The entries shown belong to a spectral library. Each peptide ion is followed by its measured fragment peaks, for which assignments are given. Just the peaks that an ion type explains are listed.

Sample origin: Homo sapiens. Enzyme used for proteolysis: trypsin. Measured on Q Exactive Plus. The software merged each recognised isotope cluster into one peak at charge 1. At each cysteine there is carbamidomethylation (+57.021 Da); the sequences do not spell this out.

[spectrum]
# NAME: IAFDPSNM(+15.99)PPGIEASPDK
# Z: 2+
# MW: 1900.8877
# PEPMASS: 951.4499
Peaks
* 1456.6705 -> 27.6 "b14"
* 1392.6710 -> 8.4 "b14-CH4SO"
* 1010.5121 -> 100.0 "y10"
* 913.4510 -> 4.6 "y9"
* 828.3824 -> 1.9 "b8-CH4SO"
* 816.4124 -> 3.1 "y8"
* 646.3015 -> 8.6 "y6"
* 517.2644 -> 4.6 "y5"
* 446.2218 -> 8.2 "y4"
* 446.1677 -> 8.3 "internal PSNM(+15.99)"
* 359.1909 -> 18.4 "y3"
* 334.1367 -> 1.8 "internal AFD"
* 299.1335 -> 4.0 "internal PSN"
* 185.1278 -> 13.6 "b2"
* 157.1330 -> 8.4 "a2"
* 147.1118 -> 1.2 "y1"
Est. probability: 98%

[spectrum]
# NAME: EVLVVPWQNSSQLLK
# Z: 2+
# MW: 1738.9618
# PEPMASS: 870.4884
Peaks
* 1183.6128 -> 7.2 "y10-NH3"
* 1103.5825 -> 8.1 "y9"
* 917.5025 -> 15.5 "y8"
* 900.4812 -> 7.9 "y8-NH3"
* 789.4424 -> 14.4 "y7"
* 588.3732 -> 3.6 "y5"
* 540.3412 -> 2.7 "b5"
* 526.2395 -> 5.5 "internal PWQN"
* 441.2707 -> 61.2 "b4"
* 423.2589 -> 13.3 "b4-H2O"
* 413.2756 -> 20.6 "a4"
* 412.2002 -> 10.7 "internal PWQ"
* 342.2016 -> 100.0 "b3"
* 324.1910 -> 33.4 "b3-H2O"
* 312.2271 -> 8.8 "internal VLV"
* 296.1972 -> 4.3 "internal VVP"
* 284.1394 -> 10.7 "internal PW"
* 260.1964 -> 2.5 "y2"
* 256.1433 -> 2.7 "internal PW-CO"
* 229.1180 -> 67.6 "b2"
* 213.1594 -> 20.0 "internal VL"
* 211.1071 -> 7.1 "b2-H2O"
* 201.1231 -> 26.6 "a2"
* 185.1646 -> 14.9 "internal VL-CO"
* 147.1123 -> 6.8 "y1"
* 129.1018 -> 5.0 "y1-H2O"
Est. probability: 99%

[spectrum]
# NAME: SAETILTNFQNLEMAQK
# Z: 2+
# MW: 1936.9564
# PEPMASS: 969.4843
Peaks
* 1436.7164 -> 96.3 "y12"
* 1419.6769 -> 7.9 "y12-NH3"
* 1323.6270 -> 65.8 "y11"
* 1222.5835 -> 23.2 "y10"
* 1108.5385 -> 19.9 "y9"
* 961.4763 -> 7.7 "y8"
* 944.4397 -> 12.5 "y8-NH3"
* 833.4150 -> 24.2 "y7"
* 719.3679 -> 14.1 "y6"
* 606.2880 -> 18.8 "y5"
* 502.2428 -> 8.9 "b5"
* 484.2380 -> 62.5 "b5-H2O"
* 477.2451 -> 31.4 "y4"
* 474.2506 -> 5.0 "a5"
* 389.1642 -> 65.2 "b4"
* 371.1534 -> 100.0 "b4-H2O"
* 346.2061 -> 26.7 "y3"
* 288.1171 -> 31.8 "b3"
* 275.1694 -> 4.1 "y2"
* 258.1440 -> 10.1 "y2-NH3"
* 231.0968 -> 8.3 "internal ET"
* 215.1387 -> 9.0 "internal TI"
* 213.0851 -> 29.4 "internal ET-H2O"
* 201.0857 -> 3.8 "internal AE"
* 197.1270 -> 9.0 "internal TI-H2O"
* 187.1436 -> 4.5 "internal TI-CO"
* 159.0754 -> 41.4 "b2"
* 147.1121 -> 4.2 "y1"
Est. probability: 99%

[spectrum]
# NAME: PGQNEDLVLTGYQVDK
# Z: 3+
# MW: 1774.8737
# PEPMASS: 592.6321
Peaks
* 923.4783 -> 41.8 "y8"
* 905.4690 -> 10.3 "y8-H2O"
* 853.4018 -> 28.4 "b8"
* 836.3784 -> 3.4 "b8-NH3"
* 825.4106 -> 5.4 "a8"
* 810.3936 -> 73.4 "y7"
* 754.3329 -> 55.3 "b7"
* 737.3094 -> 17.7 "b7-NH3"
* 736.3234 -> 5.1 "b7-H2O"
* 726.3391 -> 19.5 "a7"
* 709.3466 -> 65.1 "y6"
* 652.3268 -> 16.7 "y5"
* 641.2499 -> 100.0 "b6"
* 623.2383 -> 15.6 "b6-H2O"
* 526.2234 -> 44.6 "b5"
* 509.1987 -> 7.1 "b5-NH3"
* 489.2665 -> 14.5 "y4"
* 471.2520 -> 5.1 "y4-H2O"
* 397.1827 -> 11.7 "b4"
* 380.1552 -> 5.4 "b4-NH3"
* 361.2066 -> 25.0 "y3"
* 359.1168 -> 7.5 "internal NED"
* 349.1495 -> 20.5 "internal GYQ"
* 343.1594 -> 4.1 "internal QVD"
* 322.1380 -> 9.2 "internal TGY"
* 292.1281 -> 12.8 "internal YQ"
* 283.1381 -> 19.3 "b3"
* 262.1386 -> 22.4 "y2"
* 229.1174 -> 6.7 "internal DL"
* 215.1382 -> 8.7 "internal LT"
* 201.1224 -> 6.3 "internal DL-CO"
* 197.1280 -> 5.9 "internal LT-H2O"
* 187.1432 -> 7.6 "internal LT-CO"
* 159.0760 -> 6.9 "internal TG"
* 147.1123 -> 15.8 "y1"
* 136.0752 -> 37.6 "immonium Y"
* 130.0859 -> 7.0 "y1-NH3"
* 129.1019 -> 14.8 "y1-H2O"
Est. probability: 99%